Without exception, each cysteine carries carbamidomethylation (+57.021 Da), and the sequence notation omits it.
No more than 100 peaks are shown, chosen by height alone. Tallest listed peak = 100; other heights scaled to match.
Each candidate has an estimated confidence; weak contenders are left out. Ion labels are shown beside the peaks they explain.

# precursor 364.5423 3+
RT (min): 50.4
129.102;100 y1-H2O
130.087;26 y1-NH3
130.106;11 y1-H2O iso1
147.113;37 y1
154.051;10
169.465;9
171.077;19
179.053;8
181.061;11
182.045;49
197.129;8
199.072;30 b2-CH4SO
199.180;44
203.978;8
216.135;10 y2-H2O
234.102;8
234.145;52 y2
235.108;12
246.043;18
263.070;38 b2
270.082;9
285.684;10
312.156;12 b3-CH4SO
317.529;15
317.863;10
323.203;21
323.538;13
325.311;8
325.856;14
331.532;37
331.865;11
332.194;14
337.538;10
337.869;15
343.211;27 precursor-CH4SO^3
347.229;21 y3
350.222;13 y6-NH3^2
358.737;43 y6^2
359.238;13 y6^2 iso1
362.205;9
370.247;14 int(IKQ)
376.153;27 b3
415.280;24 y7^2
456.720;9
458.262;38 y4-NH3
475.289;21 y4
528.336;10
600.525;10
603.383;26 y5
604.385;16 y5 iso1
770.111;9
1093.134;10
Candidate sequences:
1. DM[+15.9949]LIKQLSK (prob. 99%)
Precursor mass error: -0.5 ppm; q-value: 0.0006; Precursor neutral mass: 1090.605 Da; Order taken from the database: D1-M2

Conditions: Organism: Trichoplusia ni. Conditions of this sample: strain: High Five cells; material: purified recombinant human UBR4/KCMF1/CALM1 complex with copurified insect proteins; extract: HisTrap affinity and size-exclusion purification. Enzymatic digestion was performed using Asp-N. Recorded with HCD fragmentation (instrument: Orbitrap Exploris 480).